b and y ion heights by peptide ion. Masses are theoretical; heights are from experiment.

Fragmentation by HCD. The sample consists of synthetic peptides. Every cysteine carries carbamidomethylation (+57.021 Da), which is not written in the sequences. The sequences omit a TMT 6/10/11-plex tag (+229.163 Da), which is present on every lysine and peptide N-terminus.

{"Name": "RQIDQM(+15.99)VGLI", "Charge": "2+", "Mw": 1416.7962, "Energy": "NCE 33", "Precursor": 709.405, "peaks": [[132.102, 0.08, "y1+"], [245.186, 0.15, "y2+"], [302.207, 0.05, "y3+"], [386.271, 0.07, "b1+"], [401.276, 0.04, "y4+"], [435.753, 0.23, "b5++"], [509.271, 0.53, "b6++"], [514.330, 0.05, "b2+"], [558.805, 0.37, "b7++"], [587.316, 1.00, "b8++"], [627.414, 0.08, "b3+"], [643.858, 0.79, "b9++"], [676.370, 0.07, "y6+"], [742.441, 0.67, "b4+"], [870.500, 0.10, "b5+"], [1017.535, 0.06, "b6+"], [1116.603, 0.06, "b7+"], [1173.625, 0.08, "b8+"], [1286.709, 0.03, "b9+"]]}

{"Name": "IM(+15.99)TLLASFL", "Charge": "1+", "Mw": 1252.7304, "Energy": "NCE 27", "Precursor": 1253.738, "peaks": [[343.254, 0.21, "b1+"], [490.290, 0.16, "b2+"], [550.324, 0.01, "y5+"], [591.337, 0.21, "b3+"], [704.421, 0.64, "b4+"], [817.505, 0.94, "b5+"], [888.543, 1.00, "b6+"], [975.575, 0.66, "b7+"], [1122.643, 0.30, "b8+"]]}

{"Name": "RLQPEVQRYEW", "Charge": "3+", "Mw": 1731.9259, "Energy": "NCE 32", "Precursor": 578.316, "peaks": [[193.639, 0.22, "b1++"], [205.097, 0.54, "y1+"], [314.211, 0.44, "b3++"], [386.271, 0.10, "b1+"], [427.258, 0.48, "b5++"], [476.793, 0.50, "b6++"], [499.355, 0.52, "b2+"], [540.822, 0.42, "b7++"], [553.767, 0.22, "y8++"], [618.872, 0.12, "b8++"], [627.414, 0.22, "b3+"], [653.304, 0.12, "y4+"], [764.925, 0.18, "b10++"], [781.363, 0.64, "y5+"], [853.509, 0.14, "b5+"], [880.431, 1.00, "y6+"], [1009.474, 0.36, "y7+"], [1106.526, 1.00, "y8+"]]}